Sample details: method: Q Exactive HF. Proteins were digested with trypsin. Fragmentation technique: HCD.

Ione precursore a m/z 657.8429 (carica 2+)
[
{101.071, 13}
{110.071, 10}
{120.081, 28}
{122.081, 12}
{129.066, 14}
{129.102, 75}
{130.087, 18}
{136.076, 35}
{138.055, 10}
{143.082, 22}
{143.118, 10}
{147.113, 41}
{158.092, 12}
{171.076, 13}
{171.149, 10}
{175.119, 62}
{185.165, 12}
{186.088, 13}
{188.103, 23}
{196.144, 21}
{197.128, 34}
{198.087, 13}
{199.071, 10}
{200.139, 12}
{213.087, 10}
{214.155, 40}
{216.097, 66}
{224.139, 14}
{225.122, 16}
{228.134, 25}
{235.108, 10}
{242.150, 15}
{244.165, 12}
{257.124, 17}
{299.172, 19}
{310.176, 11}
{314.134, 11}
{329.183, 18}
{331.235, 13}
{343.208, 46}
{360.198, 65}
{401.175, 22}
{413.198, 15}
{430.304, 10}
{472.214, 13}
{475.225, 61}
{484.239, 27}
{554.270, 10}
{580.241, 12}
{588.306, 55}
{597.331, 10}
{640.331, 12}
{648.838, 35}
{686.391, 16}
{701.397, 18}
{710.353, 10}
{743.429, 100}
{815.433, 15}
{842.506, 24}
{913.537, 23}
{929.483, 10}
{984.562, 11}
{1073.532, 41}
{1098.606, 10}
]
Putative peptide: QLGSNNLLN[Deamidated]NAR, 0.98
Elemental formula: C53H91N19O20
Calculated monoisotopic mass: 1313.6688 Da
Intensity explained: 34%
Bond coverage: 9 of 11
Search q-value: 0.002
Residues whose order the peaks leave open: Q1-L2, N10-A11
What each peak is: 101.071 (a1), 158.092 (y1-NH3), 175.119 (y1), 214.155 (a2), 224.139 (b2-H2O), 225.122 (b2-NH3), 242.150 (b2), 299.172 (b3), 360.198 (y3), 475.225 (y4), 588.306 (y5), 648.838 (parent-H2O^2), 701.397 (y6), 710.353 (b7-NH3), 815.433 (y7), 929.483 (y8), 1073.532 (y10)